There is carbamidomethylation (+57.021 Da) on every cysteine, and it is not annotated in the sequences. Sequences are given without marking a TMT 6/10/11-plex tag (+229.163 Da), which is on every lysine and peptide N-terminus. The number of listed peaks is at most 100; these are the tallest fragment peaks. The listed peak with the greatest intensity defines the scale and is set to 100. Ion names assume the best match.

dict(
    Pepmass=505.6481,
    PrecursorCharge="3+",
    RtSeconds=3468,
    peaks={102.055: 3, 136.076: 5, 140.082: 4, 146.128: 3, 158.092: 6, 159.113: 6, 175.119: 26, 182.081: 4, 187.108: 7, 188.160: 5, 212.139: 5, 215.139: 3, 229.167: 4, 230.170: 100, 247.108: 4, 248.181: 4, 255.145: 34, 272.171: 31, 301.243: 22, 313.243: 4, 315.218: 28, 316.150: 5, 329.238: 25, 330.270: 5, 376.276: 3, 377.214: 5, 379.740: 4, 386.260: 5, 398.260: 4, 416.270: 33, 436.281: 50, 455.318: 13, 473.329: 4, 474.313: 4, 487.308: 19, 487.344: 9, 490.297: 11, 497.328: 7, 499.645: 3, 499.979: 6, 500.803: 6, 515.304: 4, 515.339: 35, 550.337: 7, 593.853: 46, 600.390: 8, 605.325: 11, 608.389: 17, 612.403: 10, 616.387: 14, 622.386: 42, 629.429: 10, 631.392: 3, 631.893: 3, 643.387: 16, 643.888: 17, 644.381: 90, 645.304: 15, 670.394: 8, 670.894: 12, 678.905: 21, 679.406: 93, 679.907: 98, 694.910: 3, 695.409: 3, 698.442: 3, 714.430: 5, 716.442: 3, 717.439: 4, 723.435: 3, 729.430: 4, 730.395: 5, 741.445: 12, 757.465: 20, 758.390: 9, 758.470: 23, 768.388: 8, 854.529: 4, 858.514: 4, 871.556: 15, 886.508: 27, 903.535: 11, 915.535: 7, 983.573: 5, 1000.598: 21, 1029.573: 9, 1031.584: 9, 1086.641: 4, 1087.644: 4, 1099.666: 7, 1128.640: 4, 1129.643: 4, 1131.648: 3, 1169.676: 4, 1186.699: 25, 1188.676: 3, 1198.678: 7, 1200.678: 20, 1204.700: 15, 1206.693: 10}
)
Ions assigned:
230.170: cleaved tag
644.381: b_4
436.281: y_5 2+
593.853: y_8 2+
622.386: b_7 2+
515.339: b_3
255.145: y_2-NH3
416.270: b_2
272.171: y_2
315.218: y_3 2+
886.508: b_6
175.119: y_1
329.238: b_1
1186.699: y_8
758.470: y_4
301.243: a_1
1000.598: y_6
757.465: b_5
487.308: internal EK
871.556: y_5
616.387: a_4
455.318: internal KP
741.445: y_4-NH3
612.403: y_3-NH3
629.429: y_3
487.344: a_3
600.390: internal IEK
187.108: internal SV
550.337: y_7 2+
497.328: b_3-H2O
1099.666: y_7
159.113: internal SV-CO
499.979: precursor-H2O 3+ isotope
500.803: y_6 2+
158.092: y_1-NH3
983.573: y_6-NH3
316.150: internal SVE
729.430: internal EIEK
854.529: y_5-NH3
858.514: a_6
398.260: b_2-H2O
379.740: y_4 2+
1169.676: y_8-NH3
499.645: precursor-H2O 3+
102.055: Imm-E
Best match: VSVEIEKPR (confidence 0.99)
Formula: C62[13C]8H121N15[15N]2O19
Calculated mass: 1513.9234 Da
Mass error: -0.6 ppm
Backbone bonds with an ion: 8 of 8
From protein: Ketohexokinase (Khk, P97328)
Taxon: Mus musculus
Stretches of unproven order: none

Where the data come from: This one is from Mus musculus. Gnotobiotic mice were colonized with a bacterial consortium, a fungal consortium, both, or kept germ-free to study how gut fungi change the host proteome. Jejunal tissue was analysed with TMT 6-plex labelling, with several samples mixed in each run. Experimental condition: material: jejunal tissue. The protease used was trypsin. Note that the data were acquired on Orbitrap Fusion Lumos with HCD fragmentation.